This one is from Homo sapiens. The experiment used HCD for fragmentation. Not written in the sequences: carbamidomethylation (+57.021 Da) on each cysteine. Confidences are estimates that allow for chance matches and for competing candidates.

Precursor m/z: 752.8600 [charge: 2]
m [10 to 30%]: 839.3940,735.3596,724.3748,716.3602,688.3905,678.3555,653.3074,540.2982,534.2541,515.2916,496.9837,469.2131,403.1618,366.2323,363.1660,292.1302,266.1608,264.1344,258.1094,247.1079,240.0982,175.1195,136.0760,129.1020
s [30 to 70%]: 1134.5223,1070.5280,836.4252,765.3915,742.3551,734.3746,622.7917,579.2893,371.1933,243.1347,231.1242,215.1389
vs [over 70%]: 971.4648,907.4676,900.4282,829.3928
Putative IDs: {"LEQYAASYSGLM[Oxidation]R": "firm, 99%"}
Mods: oxidation on M12; Elemental formula: C65H101N17O22S; Share of listed intensity explained: 75%; Protein's organism: Homo sapiens; Residues the ladder does not order: L1-E2, S9-M12
Peaks accounted for: y1 at 175.1195, y5 at 579.2893, y6 at 742.3551, y7 at 829.3928, y8 at 900.4282, y9 at 971.4648, y10 at 1134.5223, b2 at 243.1347, b3 at 371.1933, b4 at 534.2541, y5-CH4SO at 515.2916, y6-CH4SO at 678.3555, y6-NH3²⁺ at 363.1660, y7-CH4SO at 765.3915, y8-CH4SO at 836.4252, y9-CH4SO at 907.4676, y10-CH4SO at 1070.5280, y11-H2O²⁺ at 622.7917, a2 at 215.1389, internal EQ-H2O at 240.0982, internal EQ at 258.1094, internal QY-CO at 264.1344, internal QY at 292.1302, Imm-Y at 136.0760